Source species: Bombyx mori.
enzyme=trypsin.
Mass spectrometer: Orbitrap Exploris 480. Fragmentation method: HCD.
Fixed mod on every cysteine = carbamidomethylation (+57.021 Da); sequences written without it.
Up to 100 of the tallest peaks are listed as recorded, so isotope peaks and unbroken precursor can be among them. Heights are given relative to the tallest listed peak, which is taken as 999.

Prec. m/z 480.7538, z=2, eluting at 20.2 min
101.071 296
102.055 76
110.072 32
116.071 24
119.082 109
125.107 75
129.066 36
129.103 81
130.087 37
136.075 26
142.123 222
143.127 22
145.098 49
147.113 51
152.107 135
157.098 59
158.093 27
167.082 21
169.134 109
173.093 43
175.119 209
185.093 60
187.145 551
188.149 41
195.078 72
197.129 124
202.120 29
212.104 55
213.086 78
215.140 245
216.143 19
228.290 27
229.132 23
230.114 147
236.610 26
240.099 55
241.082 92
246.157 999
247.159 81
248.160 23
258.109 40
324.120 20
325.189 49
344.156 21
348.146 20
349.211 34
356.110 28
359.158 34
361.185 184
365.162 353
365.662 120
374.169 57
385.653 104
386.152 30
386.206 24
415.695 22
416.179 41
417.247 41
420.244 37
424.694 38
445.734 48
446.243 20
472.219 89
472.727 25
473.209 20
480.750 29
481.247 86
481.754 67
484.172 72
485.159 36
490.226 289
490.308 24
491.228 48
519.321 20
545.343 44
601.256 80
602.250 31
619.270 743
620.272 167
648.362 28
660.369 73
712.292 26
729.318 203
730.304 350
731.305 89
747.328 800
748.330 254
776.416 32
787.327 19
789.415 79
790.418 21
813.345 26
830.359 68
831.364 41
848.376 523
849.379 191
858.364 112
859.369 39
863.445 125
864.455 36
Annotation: y1 +K 147.113, y3 +TT 349.211, y4 +A 420.244, y5 +V 519.321, y6 +E 648.362, y7 +Q 776.416, y8 +S 863.445, b2 +PS 185.093, y1-18 129.103, y1-17 130.087, b2-18 167.082, a2 157.098, imm. Q 101.071, imm. E 102.055, y8 isotope 864.455
Interpretation: PSQEVATTK
Match confidence: fairly confident
PTMs: none
Theoretical neutral mass: 959.4924 Da
Precursor mass error: +0.7 ppm
Bonds covered: 7 of 8
Protein match: 26S proteasome non-ATPase regulatory subunit 7 (733131, Q1HPL3)
Species: Bombyx mori
Precursor neutral mass: 959.493 Da
Likely also present: LTQEEDAR/2 at m/z 481.23, with y1 175.119, b2 215.140, y2 246.157, y3 361.185, y4 490.226, y5 619.270, y6 747.328, y7 848.376